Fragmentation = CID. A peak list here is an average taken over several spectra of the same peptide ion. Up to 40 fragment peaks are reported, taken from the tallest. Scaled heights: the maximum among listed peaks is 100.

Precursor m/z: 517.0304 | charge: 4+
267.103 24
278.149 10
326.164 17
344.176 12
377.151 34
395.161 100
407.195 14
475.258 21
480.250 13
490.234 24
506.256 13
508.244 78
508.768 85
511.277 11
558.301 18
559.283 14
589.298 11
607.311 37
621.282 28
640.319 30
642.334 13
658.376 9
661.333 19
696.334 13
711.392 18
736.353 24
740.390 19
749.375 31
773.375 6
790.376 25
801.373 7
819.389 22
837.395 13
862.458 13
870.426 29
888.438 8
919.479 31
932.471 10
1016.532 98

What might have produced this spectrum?
EHQIVETLVPGLKDEVMK
Probability correct: 0.99

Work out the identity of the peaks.
267.103 is b2; 278.149 is y2; 326.164 is internal-ETL-H2O; 344.176 is internal-ETL; 377.151 is b3-H2O; 395.161 is b3; 480.250 is a4; 490.234 is b4-H2O; 506.256 is y4; 508.244 is b4; 508.768 is y9++; 511.277 is internal-PGLKD; 558.301 is y10++; 589.298 is b5-H2O; 607.311 is b5; 621.282 is y5; 640.319 is internal-PGLKDE; 736.353 is b6; 749.375 is y6; 819.389 is b7-H2O; 837.395 is b7; 862.458 is y7; 919.479 is y8; 932.471 is b8-H2O; 1016.532 is y9

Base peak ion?
The m/z 395.161 peak is b3, meaning the first 3 residues (EHQ), charge 1+.